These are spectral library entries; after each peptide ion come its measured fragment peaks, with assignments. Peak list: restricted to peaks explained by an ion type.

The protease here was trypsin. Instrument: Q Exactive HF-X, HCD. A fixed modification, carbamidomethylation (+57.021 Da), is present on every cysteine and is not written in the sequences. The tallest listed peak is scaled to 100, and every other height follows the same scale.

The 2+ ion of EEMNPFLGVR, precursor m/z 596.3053
m=102.057 i=15 <a1>
m=104.055 i=29 <Imm-M>
m=120.083 i=36 <Imm-F>
m=175.122 i=28 <y1>
m=231.098 i=11 <a2>
m=241.085 i=14 <b2-H2O>
m=259.096 i=28 <b2>
m=331.213 i=22 <y3>
m=344.715 i=14 <y6²⁺>
m=444.299 i=13 <y4>
m=591.367 i=11 <y5>
m=688.423 i=100 <y6>
m=802.468 i=23 <y7>
m=933.507 i=21 <y8>
ID confidence: high, 99%

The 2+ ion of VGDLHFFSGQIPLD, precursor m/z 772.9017
m=110.073 i=6 <Imm-H>
m=120.082 i=8 <Imm-F>
m=129.104 i=17 <a2>
m=157.099 i=7 <b2>
m=247.132 i=14 <y2>
m=326.176 i=4 <y3-H2O>
m=344.186 i=100 <y3>
m=457.272 i=5 <y4>
m=522.274 i=9 <b5>
m=669.345 i=15 <b6>
m=816.416 i=9 <b7>
m=903.443 i=4 <b8>
m=960.463 i=4 <b9>
m=1088.532 i=40 <b10>
m=1173.625 i=15 <a11>
m=1201.617 i=29 <b11>
ID confidence: high, 99%